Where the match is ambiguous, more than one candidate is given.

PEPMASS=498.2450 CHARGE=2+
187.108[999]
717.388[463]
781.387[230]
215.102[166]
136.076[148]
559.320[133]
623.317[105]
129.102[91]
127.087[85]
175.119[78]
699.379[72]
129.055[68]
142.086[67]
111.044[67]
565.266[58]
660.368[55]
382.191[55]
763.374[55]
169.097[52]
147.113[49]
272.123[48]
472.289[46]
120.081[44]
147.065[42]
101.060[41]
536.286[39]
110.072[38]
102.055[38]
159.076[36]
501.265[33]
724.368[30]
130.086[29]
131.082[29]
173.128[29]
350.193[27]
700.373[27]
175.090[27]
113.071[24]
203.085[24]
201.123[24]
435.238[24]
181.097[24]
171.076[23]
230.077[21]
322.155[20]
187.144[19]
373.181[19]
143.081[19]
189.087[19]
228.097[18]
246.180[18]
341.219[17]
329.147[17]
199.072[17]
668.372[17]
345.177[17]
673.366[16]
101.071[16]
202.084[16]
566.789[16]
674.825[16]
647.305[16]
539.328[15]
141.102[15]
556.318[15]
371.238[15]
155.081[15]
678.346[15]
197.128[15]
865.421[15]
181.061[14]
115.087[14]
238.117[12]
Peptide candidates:
1) DVGTSTLM[Oxidation]R, probability 99%
Mods: oxidation on M8 | Chemical formula: C39H70N12O16S | Calculated monoisotopic mass: 994.4753 Da | Error: +0.1 ppm | Cleavages seen: 7 of 8 | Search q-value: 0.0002 | Order not shown by the fragments: D1-V2
Fragment ions: 175.119 [y1+], 322.155 [y2+], 435.238 [y3+], 536.286 [y4+], 623.317 [y5+], 724.368 [y6+], 781.387 [y7+], 215.102 [b2+], 272.123 [b3+], 371.238 [y3-CH4SO+], 472.289 [y4-CH4SO+], 559.320 [y5-CH4SO+], 660.368 [y6-CH4SO+], 717.388 [y7-CH4SO+], 763.374 [y7-H2O+], 382.191 [y7-H2O++], 187.108 [a2+], 131.082 [int(GT-CO)], 159.076 [int(GT)], 171.076 [int(TS-H2O)], 189.087 [int(TS)], 345.177 [int(VGTS)]

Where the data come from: Organism of origin: Drosophila melanogaster. The proteins were cleaved with trypsin. Fragmentation: HCD; instrument: Q Exactive.